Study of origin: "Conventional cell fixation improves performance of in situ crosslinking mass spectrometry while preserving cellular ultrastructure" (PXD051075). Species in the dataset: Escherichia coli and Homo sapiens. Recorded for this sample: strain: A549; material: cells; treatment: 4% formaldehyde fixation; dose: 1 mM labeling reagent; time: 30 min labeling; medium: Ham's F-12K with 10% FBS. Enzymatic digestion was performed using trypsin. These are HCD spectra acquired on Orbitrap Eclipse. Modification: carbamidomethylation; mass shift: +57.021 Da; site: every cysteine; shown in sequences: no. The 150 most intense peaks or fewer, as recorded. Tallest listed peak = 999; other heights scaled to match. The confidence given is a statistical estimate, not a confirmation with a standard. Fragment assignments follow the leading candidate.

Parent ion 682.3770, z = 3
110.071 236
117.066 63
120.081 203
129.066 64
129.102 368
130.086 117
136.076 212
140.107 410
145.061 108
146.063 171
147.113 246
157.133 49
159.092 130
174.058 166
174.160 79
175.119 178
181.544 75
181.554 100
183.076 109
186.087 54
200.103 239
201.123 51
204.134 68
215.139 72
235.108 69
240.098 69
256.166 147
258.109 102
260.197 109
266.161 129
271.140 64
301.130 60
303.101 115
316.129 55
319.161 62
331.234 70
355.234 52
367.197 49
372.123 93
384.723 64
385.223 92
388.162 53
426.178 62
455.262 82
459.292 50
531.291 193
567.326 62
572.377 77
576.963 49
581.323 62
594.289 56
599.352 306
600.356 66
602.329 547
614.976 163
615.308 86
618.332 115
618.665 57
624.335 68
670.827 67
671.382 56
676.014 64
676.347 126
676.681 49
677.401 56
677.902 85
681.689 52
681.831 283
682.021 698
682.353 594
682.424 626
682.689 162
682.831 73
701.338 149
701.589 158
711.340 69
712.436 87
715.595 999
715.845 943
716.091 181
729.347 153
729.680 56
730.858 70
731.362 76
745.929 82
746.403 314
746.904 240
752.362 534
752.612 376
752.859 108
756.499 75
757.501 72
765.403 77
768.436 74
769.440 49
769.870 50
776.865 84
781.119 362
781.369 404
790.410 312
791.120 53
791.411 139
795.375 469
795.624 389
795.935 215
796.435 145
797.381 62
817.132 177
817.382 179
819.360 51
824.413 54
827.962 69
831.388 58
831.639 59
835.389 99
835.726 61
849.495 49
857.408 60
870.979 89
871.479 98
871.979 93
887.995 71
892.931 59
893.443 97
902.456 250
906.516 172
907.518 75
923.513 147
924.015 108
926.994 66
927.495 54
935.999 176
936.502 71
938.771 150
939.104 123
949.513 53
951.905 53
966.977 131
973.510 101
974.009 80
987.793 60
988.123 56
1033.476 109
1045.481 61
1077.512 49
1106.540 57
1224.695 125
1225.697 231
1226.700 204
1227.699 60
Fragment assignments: 129.102 y1-H2O, 746.403 y16^2+, 599.352 y7, 147.113 y1, 746.904 y16^2+ isotope, 200.103 b2, 110.071 imm H, 795.935 y17^2+, 906.516 y10, 923.513 y19^2+, 796.435 y17^2+ isotope, 130.086 y1-NH3, 183.076 b2-NH3, 924.015 y19^2+ isotope, 712.436 y8, 455.262 b4, 907.518 y10 isotope, 887.995 y18^2+, 600.356 y7 isotope, 271.140 b3, 849.495 y9
Proposed peptide: AQAK[Propionyl]VGSLDNVGHLPAGGAVK
Estimated probability: 0.40
Alternative assignments: anything else 0.60